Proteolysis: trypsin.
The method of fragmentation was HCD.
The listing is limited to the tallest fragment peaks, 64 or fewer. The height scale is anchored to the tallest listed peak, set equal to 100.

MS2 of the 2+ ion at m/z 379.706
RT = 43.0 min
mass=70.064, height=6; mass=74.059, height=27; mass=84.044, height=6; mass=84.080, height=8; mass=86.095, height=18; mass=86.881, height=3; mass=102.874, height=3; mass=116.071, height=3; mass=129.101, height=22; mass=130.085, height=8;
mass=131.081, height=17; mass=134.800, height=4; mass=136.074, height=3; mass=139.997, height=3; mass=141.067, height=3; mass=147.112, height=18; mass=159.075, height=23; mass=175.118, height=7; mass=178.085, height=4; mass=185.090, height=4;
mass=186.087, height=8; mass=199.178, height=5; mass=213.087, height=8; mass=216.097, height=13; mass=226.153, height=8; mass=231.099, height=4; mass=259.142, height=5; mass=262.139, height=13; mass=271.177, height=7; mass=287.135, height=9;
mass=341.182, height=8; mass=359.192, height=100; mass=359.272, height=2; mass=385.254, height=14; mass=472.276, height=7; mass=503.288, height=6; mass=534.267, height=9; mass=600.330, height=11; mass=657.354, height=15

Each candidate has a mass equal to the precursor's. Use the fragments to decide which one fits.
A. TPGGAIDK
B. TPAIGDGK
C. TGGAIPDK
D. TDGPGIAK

Choose C, TGGAIPDK.

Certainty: very strong
Fragment ions: imm P 70.06, a1+ 74.06, imm K-NH3 84.08, imm L/I 86.10, y1-H2O+ 129.10, y1-NH3+ 130.09, a2+ 131.08, b2-H2O+ 141.07, y1+ 147.11, b2+ 159.08, PD-CO internal 185.09, GGA internal 186.09, PD internal 213.09, b3+ 216.10, y2+ 262.14, b4+ 287.14, y3-H2O+ 341.18, y3+ 359.19, y4+ 472.28, y6+ 600.33, y7+ 657.35